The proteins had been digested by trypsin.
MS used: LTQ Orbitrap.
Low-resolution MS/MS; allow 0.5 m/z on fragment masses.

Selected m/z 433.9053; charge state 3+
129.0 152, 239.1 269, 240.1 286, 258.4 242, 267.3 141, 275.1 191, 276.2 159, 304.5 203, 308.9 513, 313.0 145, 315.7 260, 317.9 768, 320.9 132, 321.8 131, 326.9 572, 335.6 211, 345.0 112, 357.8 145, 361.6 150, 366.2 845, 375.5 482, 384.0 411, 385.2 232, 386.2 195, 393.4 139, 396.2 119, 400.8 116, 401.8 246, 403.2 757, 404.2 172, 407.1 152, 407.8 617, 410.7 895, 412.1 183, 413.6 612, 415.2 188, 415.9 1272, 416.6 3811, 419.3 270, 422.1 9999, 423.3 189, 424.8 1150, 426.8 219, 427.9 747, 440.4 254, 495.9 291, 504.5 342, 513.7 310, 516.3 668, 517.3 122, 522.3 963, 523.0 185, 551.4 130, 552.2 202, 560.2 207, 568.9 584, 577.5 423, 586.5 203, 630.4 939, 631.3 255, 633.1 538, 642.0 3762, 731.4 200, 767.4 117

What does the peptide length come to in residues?
Number of residues: 12.

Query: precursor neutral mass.
M = (m/z − 1.00728) × 3 = 1298.694 Da.

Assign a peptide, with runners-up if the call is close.
QKPGGTTNLQQK
Estimated confidence: very high, 99%

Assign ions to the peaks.
- 366.2: y6++
- 403.2: y3
- 404.2: y3 isotope
- 416.6: y7++
- 516.3: y4
- 517.3: y4 isotope
- 522.3: y10++
- 586.5: y11++
- 630.4: y5
- 631.3: y5 isotope

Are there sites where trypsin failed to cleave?
Missed sites: 0.